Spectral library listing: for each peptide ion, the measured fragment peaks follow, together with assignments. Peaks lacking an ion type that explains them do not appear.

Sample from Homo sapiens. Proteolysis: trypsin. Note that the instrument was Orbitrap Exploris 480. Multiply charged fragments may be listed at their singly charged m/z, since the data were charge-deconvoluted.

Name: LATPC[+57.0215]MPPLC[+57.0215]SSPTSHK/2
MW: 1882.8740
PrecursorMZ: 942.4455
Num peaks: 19
185.129 6 b2
258.090 15 internal-PC[+57.0215]
284.167 3 y2
286.178 3 b3
389.129 12 internal-PC[+57.0215]M
569.310 3 y5
596.789 2 y11-H2O²⁺
605.792 14 y11²⁺
656.295 11 b6-H2O
671.320 6 y12²⁺
674.289 4 b6
841.385 4 y15-H2O²⁺
903.405 3 y8
1113.534 11 y10
1192.567 3 y11-H2O
1210.588 100 y11
1341.636 11 y12
1598.714 94 y14
1699.764 10 y15
How sure: near certain, 99%

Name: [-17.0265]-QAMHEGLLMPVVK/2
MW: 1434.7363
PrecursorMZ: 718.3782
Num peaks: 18
110.071 8 imm(H)
129.102 6 y1-H2O
130.087 3 y1-NH3
147.113 7 y1
155.082 4 a2
246.181 3 y2
442.302 7 y4
451.171 2 b4
561.826 3 y10²⁺
580.223 3 b5
709.364 3 p-H2O²⁺
750.315 3 b7
856.530 5 y8
863.409 11 b8
985.563 4 y9
994.463 8 b9
1190.583 4 b11
1435.738 100 p
How sure: near certain, 99%

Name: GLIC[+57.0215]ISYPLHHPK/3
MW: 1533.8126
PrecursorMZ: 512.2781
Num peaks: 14
110.071 35 imm(H)
129.103 26 y1-H2O
133.043 15 imm(C(cam))
136.076 60 imm(Y)
143.117 100 a2
147.113 19 y1
171.114 25 b2
244.165 23 y2
446.251 13 y7²⁺
546.306 29 y9²⁺
682.862 19 y11²⁺
728.423 71 y6
978.523 37 y8
1251.629 89 y10
How sure: near certain, 99%

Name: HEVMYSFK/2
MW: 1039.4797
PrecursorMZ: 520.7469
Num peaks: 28
110.071 49 imm(H)
120.081 19 imm(F)
129.102 16 y1-H2O
130.086 11 y1-NH3
136.076 7 imm(Y)
147.113 20 y1
239.115 9 a2
249.098 5 b2-H2O
267.109 23 b2
294.181 10 y2
348.167 5 b3-H2O
360.158 2 internal-EVM
366.177 7 b3
381.213 9 y3
497.217 9 b4
511.740 3 p-H2O²⁺
544.274 7 y4
660.274 7 b5
675.316 8 y5
719.320 2 a6
729.301 12 b6-H2O
747.312 11 b6
774.385 29 y6
876.374 4 b7-H2O
885.417 3 y7-H2O
894.385 4 b7
903.428 29 y7
1040.486 100 p
How sure: near certain, 99%